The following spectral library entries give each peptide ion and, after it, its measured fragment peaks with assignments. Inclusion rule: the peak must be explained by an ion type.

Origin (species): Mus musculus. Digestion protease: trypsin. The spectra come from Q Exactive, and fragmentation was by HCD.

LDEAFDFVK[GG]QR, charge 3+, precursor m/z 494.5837
120.081: 1.00 <immonium F>,
175.118: 0.12 <y1>,
201.123: 0.09 <a2>,
229.117: 0.09 <b2>,
303.177: 0.12 <y2>,
316.113: 0.12 <internal-DEA>,
322.695: 0.02 <y4(2+)>,
334.139: 0.04 <internal-AFD>,
358.159: 0.03 <b3>,
429.198: 0.03 <b4>,
463.178: 0.03 <internal-DEAF>,
528.285: 0.03 <y3-NH3>,
545.315: 0.38 <y3>,
644.380: 0.16 <y4>,
691.292: 0.04 <b6>,
791.449: 0.12 <y5>,
906.479: 0.16 <y6>,
1053.541: 0.08 <y7>
Assignment confidence: 0.99

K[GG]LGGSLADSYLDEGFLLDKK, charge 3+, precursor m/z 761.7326
173.128: 0.16 <internal-SL-CO>,
201.123: 0.18 <internal-SL>,
275.207: 0.62 <y2>,
356.227: 0.29 <b2>,
390.233: 0.19 <y3>,
503.318: 0.15 <y4>,
532.781: 0.18 <y9(2+)>,
807.399: 0.25 <y14(2+)>,
820.494: 0.70 <y7>,
925.464: 0.43 <b9-H2O>,
943.478: 0.26 <b9>,
949.540: 0.48 <y8>,
964.490: 0.59 <y18(2+)>,
1064.563: 1.00 <y9>,
1106.538: 0.23 <b10>,
1177.649: 0.28 <y10>,
1340.700: 0.19 <y11>,
1542.766: 0.23 <y13>
Assignment confidence: 0.99